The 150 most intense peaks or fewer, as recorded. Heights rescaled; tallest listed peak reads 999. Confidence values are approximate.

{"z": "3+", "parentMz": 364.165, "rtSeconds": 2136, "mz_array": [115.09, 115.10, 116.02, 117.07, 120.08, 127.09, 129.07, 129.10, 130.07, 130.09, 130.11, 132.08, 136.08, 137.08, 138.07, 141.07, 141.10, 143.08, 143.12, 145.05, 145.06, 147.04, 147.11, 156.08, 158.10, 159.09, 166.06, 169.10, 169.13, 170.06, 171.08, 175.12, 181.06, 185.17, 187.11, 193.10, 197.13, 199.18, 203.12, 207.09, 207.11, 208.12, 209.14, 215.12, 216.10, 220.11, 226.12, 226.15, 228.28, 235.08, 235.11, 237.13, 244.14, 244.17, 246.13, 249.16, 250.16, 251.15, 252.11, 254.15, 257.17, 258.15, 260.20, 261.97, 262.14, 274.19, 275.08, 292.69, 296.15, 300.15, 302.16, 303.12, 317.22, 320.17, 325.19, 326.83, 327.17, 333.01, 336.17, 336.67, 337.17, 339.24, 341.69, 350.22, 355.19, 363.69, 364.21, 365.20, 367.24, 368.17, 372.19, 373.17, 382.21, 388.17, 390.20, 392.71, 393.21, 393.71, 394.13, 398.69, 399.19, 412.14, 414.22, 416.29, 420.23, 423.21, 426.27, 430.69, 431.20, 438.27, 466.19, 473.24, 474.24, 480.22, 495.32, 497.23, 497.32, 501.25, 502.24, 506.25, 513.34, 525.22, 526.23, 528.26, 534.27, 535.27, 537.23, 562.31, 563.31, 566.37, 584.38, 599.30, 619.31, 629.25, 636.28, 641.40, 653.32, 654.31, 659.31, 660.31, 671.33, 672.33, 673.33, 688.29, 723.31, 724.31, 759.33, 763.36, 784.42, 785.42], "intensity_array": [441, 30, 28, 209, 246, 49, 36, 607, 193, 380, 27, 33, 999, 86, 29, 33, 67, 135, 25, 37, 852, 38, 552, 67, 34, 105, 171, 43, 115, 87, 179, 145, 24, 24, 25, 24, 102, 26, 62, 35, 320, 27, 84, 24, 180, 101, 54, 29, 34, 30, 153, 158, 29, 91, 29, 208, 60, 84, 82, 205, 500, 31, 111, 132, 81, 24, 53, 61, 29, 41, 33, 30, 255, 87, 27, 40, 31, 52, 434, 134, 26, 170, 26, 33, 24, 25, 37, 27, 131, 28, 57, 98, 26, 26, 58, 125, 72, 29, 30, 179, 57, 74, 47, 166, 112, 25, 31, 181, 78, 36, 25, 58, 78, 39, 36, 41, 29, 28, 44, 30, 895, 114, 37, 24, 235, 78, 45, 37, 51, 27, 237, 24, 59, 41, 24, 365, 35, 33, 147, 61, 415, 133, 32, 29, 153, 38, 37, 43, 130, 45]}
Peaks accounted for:
147.11  y1 +K
262.14  y2 +D
390.20  y3 +Q
537.23  y4 +M[+15.9949]
723.31  y5 +W
430.69  y6(2+) +H
480.22  y7(2+) +V
368.17  b3 +MVH
129.10  y1-H2O
130.09  y1-NH3
372.19  y3-H2O
373.17  y3-NH3
473.24  y4-CH4SO
659.31  y5-CH4SO
398.69  y6-CH4SO(2+)
203.12  a2
159.09  W immonium
130.11  y1-H2O isotope
399.19  y6-CH4SO(2+) isotope
660.31  y5-CH4SO isotope
First choice: MVHWM[+15.9949]QDK (prob. 0.90)
Modifications: oxidation on M5
Calculated monoisotopic mass: 1089.4736 Da
Matched intensity: 18%
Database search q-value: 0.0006
Taxon: Bombyx mori
Order taken from the database: none
Apparently also in the isolation window: SGAPVGIK, charge 2, m/z 364.72; its peaks: b2 145.06, b3 216.10, y2 260.20, y3 317.22, y4 416.29, y5 513.34, y6 584.38, y7 641.40

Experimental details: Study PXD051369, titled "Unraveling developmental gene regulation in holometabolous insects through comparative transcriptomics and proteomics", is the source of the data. This one is from Bombyx mori. Recorded for this sample: material: whole animal; time: pupa, day 3 post-pupation; stage: pupa. Digestion: trypsin. Mass spectrometer: Orbitrap Exploris 480. Fragmentation method: HCD.